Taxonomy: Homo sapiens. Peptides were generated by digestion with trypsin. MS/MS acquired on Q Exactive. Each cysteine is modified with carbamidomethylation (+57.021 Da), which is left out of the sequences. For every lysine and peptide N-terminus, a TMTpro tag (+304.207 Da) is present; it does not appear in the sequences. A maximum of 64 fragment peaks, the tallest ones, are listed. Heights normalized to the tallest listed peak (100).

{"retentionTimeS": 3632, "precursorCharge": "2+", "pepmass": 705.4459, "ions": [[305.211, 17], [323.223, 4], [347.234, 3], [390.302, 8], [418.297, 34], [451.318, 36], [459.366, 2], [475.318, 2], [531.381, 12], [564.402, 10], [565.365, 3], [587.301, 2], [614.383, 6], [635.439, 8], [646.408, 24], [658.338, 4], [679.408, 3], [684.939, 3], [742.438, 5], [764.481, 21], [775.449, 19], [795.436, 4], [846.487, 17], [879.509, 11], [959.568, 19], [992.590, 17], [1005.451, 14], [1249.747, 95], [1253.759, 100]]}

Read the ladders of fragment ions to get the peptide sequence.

Precursor m/z 705.4459, charge 2+, neutral mass 1408.877 Da.

y series from the C-terminal end, starting value H2O + H+ (19.018):
y1 451.318: +432.300 = K(+304.21)
y2 564.402: +113.084 = L/I
y3 635.439: +71.037 = A
y4 764.481: +129.042 = E
y5 879.509: +115.028 = D
y6 992.590: +113.081 = L/I
Subtract the last y ion from the whole peptide (MH+): 417.29 = L/I with the terminal +304.21

In the b series, reading runs from the N-terminus and begins at a proton (1.007):
b1 418.297: +417.290 = L/I with the terminal +304.21
b2 531.381: +113.084 = L/I
b3 646.408: +115.027 = D
b4 775.449: +129.041 = E
b5 846.487: +71.038 = A
b6 959.568: +113.081 = L/I
Delta mass, final b ion to full peptide (MH+ minus water): 432.31 = K(+304.21)

With a calculated mass of 1408.879 Da, LLDEALK is the matched peptide. Telling L from I takes more than these masses.

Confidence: 90%
Alternative assignments: ILDEALK, probability 5%
Annotated peaks for the first candidate: 451.318 (y1 +K); 564.402 (y2 +L); 635.439 (y3 +A); 764.481 (y4 +E); 879.509 (y5 +D); 992.590 (y6 +L); 418.297 (b1 +L); 531.381 (b2 +L); 646.408 (b3 +D); 775.449 (b4 +E); 846.487 (b5 +A); 959.568 (b6 +L); 390.302 (a1); 305.211 (whole tag)